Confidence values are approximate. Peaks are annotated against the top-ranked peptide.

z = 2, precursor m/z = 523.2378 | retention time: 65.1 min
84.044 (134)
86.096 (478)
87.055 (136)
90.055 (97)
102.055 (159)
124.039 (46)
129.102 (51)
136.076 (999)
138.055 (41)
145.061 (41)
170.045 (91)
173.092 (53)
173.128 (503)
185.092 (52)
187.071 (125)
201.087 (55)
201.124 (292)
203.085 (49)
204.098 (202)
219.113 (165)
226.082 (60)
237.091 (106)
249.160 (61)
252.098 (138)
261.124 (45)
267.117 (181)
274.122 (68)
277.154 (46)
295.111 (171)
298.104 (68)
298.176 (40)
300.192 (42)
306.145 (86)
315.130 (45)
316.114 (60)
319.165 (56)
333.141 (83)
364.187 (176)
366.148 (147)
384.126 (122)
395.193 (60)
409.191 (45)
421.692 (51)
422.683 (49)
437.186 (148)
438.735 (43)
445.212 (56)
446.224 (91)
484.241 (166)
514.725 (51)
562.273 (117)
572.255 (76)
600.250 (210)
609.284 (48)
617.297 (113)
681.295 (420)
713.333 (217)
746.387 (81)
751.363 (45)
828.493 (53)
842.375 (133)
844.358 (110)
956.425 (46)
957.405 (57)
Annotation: {"Imm-E-H2O": 84.04, "Imm-L/I": 86.10, "Imm-N": 87.06, "y1": 90.06, "Imm-E": 102.06, "Imm-Y": 136.08, "y2-NH3": 187.07, "int MA": 203.09, "y2": 204.10, "int YI-CO": 249.16, "a2": 267.12, "int MAA": 274.12, "int YI": 277.15, "b2": 295.11, "int AAY": 306.15, "y3-H2O": 315.13, "y3-NH3": 316.11, "y3": 333.14, "b3": 366.15, "a4": 409.19, "b4": 437.19, "y4": 446.22, "parent-NH3²⁺": 514.73, "a5": 572.26, "b5": 600.25, "y5": 609.28, "b6": 713.33, "y7": 751.36, "b7": 842.38, "b8": 956.43}
Rank 1: YMAAYIENA
Match probability: 0.99
Modified residues: none | Monoisotopic mass: 1044.4586 Da | Precursor mass error: +2.3 ppm | Intensity explained: 55% | Backbone bonds with an ion: 7 of 8 | Taxon: Homo sapiens | Precursor neutral mass: 1044.461 Da | Residues whose order the peaks leave open: Y1-M2

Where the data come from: Source species: Homo sapiens. The sample: run type: fraction series; strain: SK-N-MC expressing HLA-A*02:01; material: cells; health: Ewing sarcoma; treatment: interferon gamma; dose: 100 IU/mL; time: 24 h; extract: HLA class I peptides (bb7.2 immunoprecipitation); fraction: 7. Enzyme: none (no digestion step). Instrument and fragmentation method: Orbitrap Fusion, HCD.